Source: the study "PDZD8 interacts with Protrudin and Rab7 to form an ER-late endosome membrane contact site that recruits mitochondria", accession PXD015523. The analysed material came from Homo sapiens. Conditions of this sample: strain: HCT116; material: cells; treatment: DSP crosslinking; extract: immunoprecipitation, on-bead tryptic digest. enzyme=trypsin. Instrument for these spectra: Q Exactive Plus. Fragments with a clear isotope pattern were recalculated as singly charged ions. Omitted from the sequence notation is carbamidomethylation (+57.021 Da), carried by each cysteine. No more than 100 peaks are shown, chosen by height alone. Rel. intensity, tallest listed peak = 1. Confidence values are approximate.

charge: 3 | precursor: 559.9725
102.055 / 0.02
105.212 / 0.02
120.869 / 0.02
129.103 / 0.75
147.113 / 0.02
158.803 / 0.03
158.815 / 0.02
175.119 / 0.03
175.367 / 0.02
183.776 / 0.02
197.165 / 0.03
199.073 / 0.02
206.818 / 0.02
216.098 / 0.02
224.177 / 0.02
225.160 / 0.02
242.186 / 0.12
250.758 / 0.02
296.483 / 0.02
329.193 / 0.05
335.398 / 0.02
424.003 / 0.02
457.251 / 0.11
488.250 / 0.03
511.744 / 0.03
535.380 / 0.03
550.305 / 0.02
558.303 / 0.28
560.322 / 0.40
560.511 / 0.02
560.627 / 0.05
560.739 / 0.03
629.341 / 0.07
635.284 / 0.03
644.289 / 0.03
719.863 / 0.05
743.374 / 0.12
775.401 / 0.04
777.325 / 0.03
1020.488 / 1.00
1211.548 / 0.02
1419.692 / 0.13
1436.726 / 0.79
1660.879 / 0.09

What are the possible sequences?
KLPKNEPQNATGAPGR
ID confidence: 99%
Other candidates: none

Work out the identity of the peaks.
immonium E = 102.06, y1 = 175.12, b2-H2O = 224.18, b2-NH3 = 225.16, b2 = 242.19, y3 = 329.19, y5 = 457.25, y6 = 558.30, y7 = 629.34, y8 = 743.37, y15 2+ = 775.40, y14-NH3 = 1419.69, y14 = 1436.73

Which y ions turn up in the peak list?
y1, y3, y5, y6, y7, y8, y14 and y15.